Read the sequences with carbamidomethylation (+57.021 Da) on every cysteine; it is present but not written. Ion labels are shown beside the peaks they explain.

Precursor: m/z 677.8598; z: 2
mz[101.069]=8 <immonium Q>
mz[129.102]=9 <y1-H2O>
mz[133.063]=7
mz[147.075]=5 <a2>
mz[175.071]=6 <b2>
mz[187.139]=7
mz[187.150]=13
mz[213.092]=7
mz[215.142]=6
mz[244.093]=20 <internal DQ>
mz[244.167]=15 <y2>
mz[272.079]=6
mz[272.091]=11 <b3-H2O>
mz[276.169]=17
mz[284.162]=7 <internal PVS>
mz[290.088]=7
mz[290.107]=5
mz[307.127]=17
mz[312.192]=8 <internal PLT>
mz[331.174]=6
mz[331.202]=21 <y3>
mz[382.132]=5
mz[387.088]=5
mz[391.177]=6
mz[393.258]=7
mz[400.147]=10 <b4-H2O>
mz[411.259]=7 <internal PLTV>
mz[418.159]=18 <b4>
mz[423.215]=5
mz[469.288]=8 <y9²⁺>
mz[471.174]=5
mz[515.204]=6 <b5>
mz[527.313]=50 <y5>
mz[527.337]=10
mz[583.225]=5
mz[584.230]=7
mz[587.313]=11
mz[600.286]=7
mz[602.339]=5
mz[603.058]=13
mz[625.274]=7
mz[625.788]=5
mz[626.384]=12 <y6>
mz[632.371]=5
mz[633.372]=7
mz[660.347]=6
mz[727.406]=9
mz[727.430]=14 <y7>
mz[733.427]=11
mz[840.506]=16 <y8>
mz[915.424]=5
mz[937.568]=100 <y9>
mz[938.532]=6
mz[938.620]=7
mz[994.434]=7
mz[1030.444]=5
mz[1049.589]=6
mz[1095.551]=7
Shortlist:
* SSDQPLTVPVSPK | 99%
Error: -6.6 ppm
Explained intensity: 56%
Protein's organism: Homo sapiens
Observed mass: 1353.705 Da
Order not fixed by the main ion series: D3-Q4, P9-V10, P12-K13

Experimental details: The material is from Homo sapiens. Digestion was done with trypsin. Measured on TripleTOF 5600.